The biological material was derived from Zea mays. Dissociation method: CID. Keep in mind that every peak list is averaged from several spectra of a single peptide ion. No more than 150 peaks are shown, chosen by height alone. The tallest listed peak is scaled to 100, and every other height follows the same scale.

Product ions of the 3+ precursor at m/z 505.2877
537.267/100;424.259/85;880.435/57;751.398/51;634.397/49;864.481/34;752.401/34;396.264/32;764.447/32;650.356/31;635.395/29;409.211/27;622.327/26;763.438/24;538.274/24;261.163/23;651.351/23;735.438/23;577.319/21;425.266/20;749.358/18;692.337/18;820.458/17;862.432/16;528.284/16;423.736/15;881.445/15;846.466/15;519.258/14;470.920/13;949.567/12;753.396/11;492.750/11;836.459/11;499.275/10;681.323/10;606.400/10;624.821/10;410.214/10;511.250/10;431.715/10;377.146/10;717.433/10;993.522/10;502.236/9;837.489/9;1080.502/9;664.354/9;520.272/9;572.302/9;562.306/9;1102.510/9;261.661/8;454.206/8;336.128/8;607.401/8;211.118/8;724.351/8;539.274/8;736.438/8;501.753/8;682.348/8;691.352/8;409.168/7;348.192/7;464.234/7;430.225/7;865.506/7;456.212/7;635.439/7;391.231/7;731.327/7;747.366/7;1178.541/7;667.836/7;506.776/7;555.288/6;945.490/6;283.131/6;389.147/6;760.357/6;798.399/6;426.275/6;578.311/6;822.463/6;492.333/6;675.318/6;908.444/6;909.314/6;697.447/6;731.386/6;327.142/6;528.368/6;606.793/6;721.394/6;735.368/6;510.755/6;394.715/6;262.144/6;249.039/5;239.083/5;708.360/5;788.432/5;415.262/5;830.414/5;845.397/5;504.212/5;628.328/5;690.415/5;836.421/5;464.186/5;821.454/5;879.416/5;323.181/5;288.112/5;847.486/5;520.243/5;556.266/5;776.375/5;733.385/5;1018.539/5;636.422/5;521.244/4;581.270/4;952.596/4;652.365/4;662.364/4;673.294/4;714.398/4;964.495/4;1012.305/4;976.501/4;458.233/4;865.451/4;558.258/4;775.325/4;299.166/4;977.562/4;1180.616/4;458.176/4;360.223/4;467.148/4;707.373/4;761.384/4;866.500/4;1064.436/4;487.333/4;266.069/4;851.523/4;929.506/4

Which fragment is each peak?
y3 at 409.211, y4 at 537.267, y5 at 650.356, y6 at 751.398, y7 at 880.435, y8 at 993.522, b4 at 424.259, b5^2 at 261.163, b6 at 634.397, b7 at 763.438, b8 at 864.481, b9 at 977.562, y4-H2O at 519.258, y4-NH3 at 520.243, y6-H2O at 733.385, y7-H2O at 862.432, y7-H2O^2 at 431.715, y8-NH3 at 976.501, b2-NH3 at 211.118, b8-H2O at 846.466, b8-H2O^2 at 423.736, a4 at 396.264, a6 at 606.400, a7 at 735.438, a9 at 949.567, precursor-H2O^3 at 499.275, internal-TIQS at 430.225, b5^2 isotope at 261.661, y3 isotope at 410.214, b4 isotope at 425.266, b4 2nd isotope at 426.275, y4 isotope at 538.274, y4 2nd isotope at 539.274, a6 isotope at 607.401, b6 isotope at 635.395, y5 isotope at 651.351, y5 2nd isotope at 652.365, a7 isotope at 736.438, y6 isotope at 752.401, y6 2nd isotope at 753.396, y7 isotope at 881.445

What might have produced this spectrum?
ARPVPLETIQSFR
Match confidence: secure, 99%